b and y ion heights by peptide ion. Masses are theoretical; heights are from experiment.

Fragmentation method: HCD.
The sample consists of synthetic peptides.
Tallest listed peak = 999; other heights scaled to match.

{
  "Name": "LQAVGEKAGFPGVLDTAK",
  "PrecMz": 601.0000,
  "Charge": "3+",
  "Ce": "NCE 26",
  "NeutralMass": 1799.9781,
  "ions": [[147.113, 10, "y1"], [242.150, 300, "b2"], [313.187, 120, "b3"], [319.198, 30, "y3"], [400.729, 280, "y8²⁺"], [412.255, 30, "b4"], [434.225, 20, "y4"], [501.274, 10, "b10²⁺"], [547.309, 30, "y5"], [602.340, 30, "y12²⁺"], [646.377, 10, "y6"], [666.862, 20, "y13²⁺"], [695.372, 220, "y14²⁺"], [703.398, 50, "y7"], [744.906, 240, "y15²⁺"], [780.425, 999, "y16²⁺"], [800.451, 190, "y8"], [844.454, 60, "y17²⁺"], [854.473, 10, "b9"], [947.520, 10, "y9"], [1001.541, 70, "b10"], [1004.541, 40, "y10"], [1075.578, 40, "y11"]]
}

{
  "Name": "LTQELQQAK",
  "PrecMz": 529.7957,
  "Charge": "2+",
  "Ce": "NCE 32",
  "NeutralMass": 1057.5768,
  "ions": [[147.113, 180, "y1"], [215.139, 460, "b2"], [218.150, 220, "y2"], [294.179, 60, "y5²⁺"], [343.198, 40, "b3"], [346.208, 310, "y3"], [422.730, 140, "y7²⁺"], [472.240, 120, "b4"], [473.254, 180, "y8²⁺"], [474.267, 400, "y4"], [585.324, 20, "b5"], [587.351, 639, "y5"], [713.383, 10, "b6"], [716.394, 999, "y6"], [844.452, 809, "y7"], [945.500, 410, "y8"]]
}

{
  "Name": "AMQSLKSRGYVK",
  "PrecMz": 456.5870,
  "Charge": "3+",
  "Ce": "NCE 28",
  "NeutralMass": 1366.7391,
  "ions": [[147.113, 154, "y1"], [203.085, 132, "b2"], [246.181, 22, "y2"], [331.143, 22, "b3"], [355.203, 22, "y6²⁺"], [419.251, 66, "y7²⁺"], [451.747, 11, "b8²⁺"], [475.793, 77, "y8²⁺"], [519.309, 593, "y9²⁺"], [561.790, 33, "b10²⁺"], [583.338, 999, "y10²⁺"], [611.324, 55, "b11²⁺"], [648.858, 241, "y11²⁺"], [709.399, 55, "y6"], [837.494, 66, "y7"], [950.578, 22, "y8"], [1037.610, 33, "y9"]]
}

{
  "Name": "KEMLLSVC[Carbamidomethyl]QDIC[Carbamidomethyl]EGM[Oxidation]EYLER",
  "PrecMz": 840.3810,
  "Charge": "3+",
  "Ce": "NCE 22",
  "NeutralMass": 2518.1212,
  "ions": [[175.119, 170, "y1"], [258.145, 30, "b2"], [304.162, 280, "y2"], [389.185, 70, "b3"], [417.246, 310, "y3"], [428.697, 40, "y6²⁺"], [457.208, 50, "y7²⁺"], [502.269, 210, "b4"], [521.729, 70, "y8²⁺"], [545.275, 20, "b9²⁺"], [580.309, 240, "y4"], [601.744, 619, "y9²⁺"], [602.789, 529, "b10²⁺"], [615.353, 789, "b5"], [658.286, 210, "y10²⁺"], [659.331, 240, "b11²⁺"], [702.385, 160, "b6"], [709.352, 290, "y5"], [715.800, 40, "y11²⁺"], [739.346, 150, "b12²⁺"], [779.829, 150, "y12²⁺"], [801.454, 609, "b7"], [803.867, 210, "b13²⁺"], [832.378, 140, "b14²⁺"], [856.387, 170, "y6"], [859.845, 629, "y13²⁺"], [905.896, 60, "b15²⁺"], [909.379, 130, "y14²⁺"], [913.408, 779, "y7"], [952.895, 390, "y15²⁺"], [961.485, 130, "b8"], [970.417, 160, "b16²⁺"], [1009.437, 170, "y16²⁺"], [1042.451, 569, "y8"], [1089.543, 70, "b9"], [1108.491, 50, "b18²⁺"], [1173.012, 80, "b19²⁺"], [1202.482, 999, "y9"], [1204.570, 480, "b10"], [1315.566, 130, "y10"], [1317.654, 320, "b11"], [1430.593, 120, "y11"], [1477.685, 70, "b12"], [1558.651, 20, "y12"], [1606.727, 40, "b13"], [1663.749, 20, "b14"]]
}